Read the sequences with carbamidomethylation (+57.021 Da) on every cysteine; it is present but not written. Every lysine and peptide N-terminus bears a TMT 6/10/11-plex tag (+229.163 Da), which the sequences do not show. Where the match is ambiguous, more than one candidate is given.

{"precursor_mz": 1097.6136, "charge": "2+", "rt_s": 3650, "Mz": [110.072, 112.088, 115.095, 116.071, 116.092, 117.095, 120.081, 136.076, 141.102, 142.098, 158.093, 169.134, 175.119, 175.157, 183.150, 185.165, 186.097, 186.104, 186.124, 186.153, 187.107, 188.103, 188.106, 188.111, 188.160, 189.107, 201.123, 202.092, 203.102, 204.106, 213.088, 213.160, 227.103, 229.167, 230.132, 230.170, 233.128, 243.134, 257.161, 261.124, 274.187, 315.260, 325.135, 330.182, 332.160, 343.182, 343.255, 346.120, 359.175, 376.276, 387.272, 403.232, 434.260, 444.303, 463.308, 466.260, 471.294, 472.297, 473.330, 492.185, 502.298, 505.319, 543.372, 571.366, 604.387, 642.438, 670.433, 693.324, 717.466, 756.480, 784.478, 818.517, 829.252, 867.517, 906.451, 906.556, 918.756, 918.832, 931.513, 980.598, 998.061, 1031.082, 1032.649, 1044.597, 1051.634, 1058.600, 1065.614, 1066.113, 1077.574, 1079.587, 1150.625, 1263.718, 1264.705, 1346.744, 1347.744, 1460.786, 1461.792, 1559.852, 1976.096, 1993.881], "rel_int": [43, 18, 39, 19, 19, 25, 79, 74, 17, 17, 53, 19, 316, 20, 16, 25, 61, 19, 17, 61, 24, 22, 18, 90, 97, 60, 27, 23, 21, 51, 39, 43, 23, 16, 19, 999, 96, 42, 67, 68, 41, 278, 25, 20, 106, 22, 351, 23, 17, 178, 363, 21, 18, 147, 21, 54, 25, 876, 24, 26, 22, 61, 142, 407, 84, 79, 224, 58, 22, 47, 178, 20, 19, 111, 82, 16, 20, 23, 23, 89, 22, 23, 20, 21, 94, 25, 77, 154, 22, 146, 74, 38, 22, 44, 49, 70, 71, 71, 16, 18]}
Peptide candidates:
#1 IEVVNM[+15.9949]LAPYAVFDIVR: secure
Error: +2.5 ppm; Intensity explained: 76%; Backbone bonds with an ion: 12 of 16; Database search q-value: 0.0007; Source protein: Erlin-1 (Erlin1, Q91X78); Location: 91-107; Species: Mus musculus; Observed mass: 2193.213 Da; Order not fixed by the main ion series: P9-F13
Assigned peaks: 175.119 = y(1)+, 274.187 = y(2)+, 387.272 = y(3)+, 502.298 = y(4)+, 1079.587 = y(9)+, 1150.625 = y(10)+, 1263.718 = y(11)+, 343.255 = b(1)+, 472.297 = b(2)+, 571.366 = b(3)+, 670.433 = b(4)+, 784.478 = b(5)+, 931.513 = b(6)+, 1044.597 = b(7)+, 158.093 = y(1)-NH3+, 257.161 = y(2)-NH3+, 1346.744 = y(12)-CH4SO+, 1460.786 = y(13)-CH4SO+, 1559.852 = y(14)-CH4SO+, 867.517 = b(6)-CH4SO+, 980.598 = b(7)-CH4SO+, 1051.634 = b(8)-CH4SO+, 315.260 = a(1)+, 444.303 = a(2)+, 543.372 = a(3)+, 642.438 = a(4)+, 756.480 = a(5)+, 1065.614 = precursor-CH4SO++, 185.165 = int(IV-CO), 213.160 = int(IV), 233.128 = int(PY-CO), 261.124 = int(PY), 332.160 = int(APY), 693.324 = int(PYAVFD), 112.088 = imm. R-NH3, 120.081 = imm. F, 136.076 = imm. Y, 230.170 = cleaved tag, 1066.113 = precursor-CH4SO++ 13C, 1347.744 = y(12)-CH4SO+ 13C, 1461.792 = y(13)-CH4SO+ 13C

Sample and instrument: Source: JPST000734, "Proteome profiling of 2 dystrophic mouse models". The sample analysed here came from Mus musculus. The sample was digested using trypsin. Measured on Q Exactive (HCD).